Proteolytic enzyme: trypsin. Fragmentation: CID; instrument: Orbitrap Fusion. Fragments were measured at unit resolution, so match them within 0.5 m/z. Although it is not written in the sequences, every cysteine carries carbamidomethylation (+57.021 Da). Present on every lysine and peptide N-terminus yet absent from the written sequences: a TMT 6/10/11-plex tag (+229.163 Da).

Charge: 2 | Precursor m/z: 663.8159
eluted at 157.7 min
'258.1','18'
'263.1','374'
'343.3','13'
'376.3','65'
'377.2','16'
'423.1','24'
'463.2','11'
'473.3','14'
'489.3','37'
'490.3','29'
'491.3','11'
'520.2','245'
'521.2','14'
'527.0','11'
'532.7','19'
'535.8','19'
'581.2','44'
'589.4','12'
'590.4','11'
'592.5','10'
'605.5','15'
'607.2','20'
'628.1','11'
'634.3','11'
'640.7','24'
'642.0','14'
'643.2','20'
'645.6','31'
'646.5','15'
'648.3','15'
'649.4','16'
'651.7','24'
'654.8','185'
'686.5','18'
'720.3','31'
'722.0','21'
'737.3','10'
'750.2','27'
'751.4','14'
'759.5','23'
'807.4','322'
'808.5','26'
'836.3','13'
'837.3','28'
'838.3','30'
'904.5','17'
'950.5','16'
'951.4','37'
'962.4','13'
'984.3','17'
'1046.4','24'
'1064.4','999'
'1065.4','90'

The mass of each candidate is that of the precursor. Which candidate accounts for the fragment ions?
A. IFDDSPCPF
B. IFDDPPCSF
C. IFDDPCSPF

A, that is, IFDDSPCPF.

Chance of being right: 99%
Matched peaks: 263.1 = y2; 423.1 = y3; 490.3 = b2; 491.3 = b2 iso1; 520.2 = y4; 521.2 = y4 iso1; 654.8 = precursor-18^2; 720.3 = b4; 807.4 = b5; 808.5 = b5 iso1; 837.3 = y7; 1046.4 = b7-18; 1064.4 = b7; 1065.4 = b7 iso1